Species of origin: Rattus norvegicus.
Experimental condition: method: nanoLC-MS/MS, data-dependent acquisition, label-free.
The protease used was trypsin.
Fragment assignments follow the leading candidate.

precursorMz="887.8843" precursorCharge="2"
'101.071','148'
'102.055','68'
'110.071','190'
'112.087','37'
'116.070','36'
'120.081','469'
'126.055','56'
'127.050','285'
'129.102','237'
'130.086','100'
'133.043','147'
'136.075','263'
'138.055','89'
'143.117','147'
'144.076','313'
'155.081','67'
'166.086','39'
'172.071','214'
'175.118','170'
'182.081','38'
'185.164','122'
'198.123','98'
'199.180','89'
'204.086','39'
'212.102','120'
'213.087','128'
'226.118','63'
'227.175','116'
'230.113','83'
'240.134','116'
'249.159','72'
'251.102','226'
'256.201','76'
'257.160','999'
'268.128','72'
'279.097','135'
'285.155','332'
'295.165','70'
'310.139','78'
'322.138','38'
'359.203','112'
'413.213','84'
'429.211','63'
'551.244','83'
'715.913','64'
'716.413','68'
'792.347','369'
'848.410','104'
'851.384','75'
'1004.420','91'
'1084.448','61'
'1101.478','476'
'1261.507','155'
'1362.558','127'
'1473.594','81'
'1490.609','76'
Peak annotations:
101.071	imm. Q
112.087	imm. R-NH3
120.081	imm. F
133.043	imm. C(cam)
136.075	imm. Y
144.076	a1
172.071	b1
175.118	y1
212.102	internal QT-H2O
213.087	internal PD
230.113	internal QT
257.160	a2
268.128	b2-NH3
285.155	b2
310.139	internal PPD
413.213	b3
551.244	y8²⁺
792.347	y5
1004.420	y7
1084.448	y8-NH3
1101.478	y8
1261.507	y9
1362.558	y10
1473.594	y11-NH3
1490.609	y11
Top hit: (+57.02)-NIQTC(+57.02)PPDFFYC(+57.02)R - very likely
Molecular formula: C78H111N21O23S2 | Calculated mass: 1773.7603 Da | Explained intensity: 63% | Backbone bonds with an ion: 8 of 12 | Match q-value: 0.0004 | Source protein: Lymphocyte antigen 6 family member D (Ly6d, D3ZF96) | Measured neutral mass: 1773.754 Da | Stretches of unproven order: P7-D8, F9-C12